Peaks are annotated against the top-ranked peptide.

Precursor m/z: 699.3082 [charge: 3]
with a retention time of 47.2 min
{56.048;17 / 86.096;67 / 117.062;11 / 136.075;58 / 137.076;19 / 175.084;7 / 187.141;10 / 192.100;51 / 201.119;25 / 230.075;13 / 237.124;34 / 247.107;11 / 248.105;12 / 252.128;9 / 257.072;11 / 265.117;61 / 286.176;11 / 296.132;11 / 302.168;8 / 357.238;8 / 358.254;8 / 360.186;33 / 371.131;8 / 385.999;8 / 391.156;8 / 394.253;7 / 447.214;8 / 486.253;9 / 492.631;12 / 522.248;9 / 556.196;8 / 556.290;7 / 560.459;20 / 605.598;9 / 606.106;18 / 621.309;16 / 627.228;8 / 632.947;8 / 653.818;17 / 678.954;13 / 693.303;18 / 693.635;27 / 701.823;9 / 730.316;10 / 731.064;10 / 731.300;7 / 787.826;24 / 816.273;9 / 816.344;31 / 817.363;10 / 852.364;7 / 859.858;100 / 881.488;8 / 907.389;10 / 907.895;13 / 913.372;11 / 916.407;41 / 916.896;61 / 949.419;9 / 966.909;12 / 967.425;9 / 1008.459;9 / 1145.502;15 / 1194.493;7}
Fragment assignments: 86.096 [imm. L/I]; 136.075 [imm. Y]; 230.075 [int(GDG)]; 237.124 [a(2)]; 247.107 [b(2)-H2O]; 252.128 [y(4)-H2O++]; 265.117 [b(2)]; 296.132 [int(AHS)]; 302.168 [int(TIS)]; 360.186 [b(3)-H2O]; 522.248 [b(5)]; 693.303 [precursor-H2O+++]; 693.635 [precursor-NH3+++]; 701.823 [y(12)++]; 730.316 [y(13)++]; 787.826 [y(14)++]; 816.344 [y(15)++]; 859.858 [y(16)++]; 907.389 [y(17)-H2O++]; 907.895 [y(17)-NH3++]; 916.407 [y(17)++]; 1008.459 [y(8)]; 1145.502 [y(9)]
Best match: YTISGDGGEAHSDWVSC(cam)VR - 0.90
Mods: carbamidomethylation on C17
Formula: C88H130N26O32S
Calculated mass: 2094.9065 Da
Explained intensity: 54%
Bond coverage: 8 of 18
Measured neutral mass: 2094.903 Da
Order taken from the database: Y1-T2, G8-A10, S12-R19

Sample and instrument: Material from Morus alba was analysed. Sample conditions: material: suspension culture cells; extract: total protein, phenol extraction, tryptic digest; time: 72 h. Protein cleavage by trypsin. Mass spectrometer 6550 iFunnel Q-TOF LC/MS, fragmentation CID.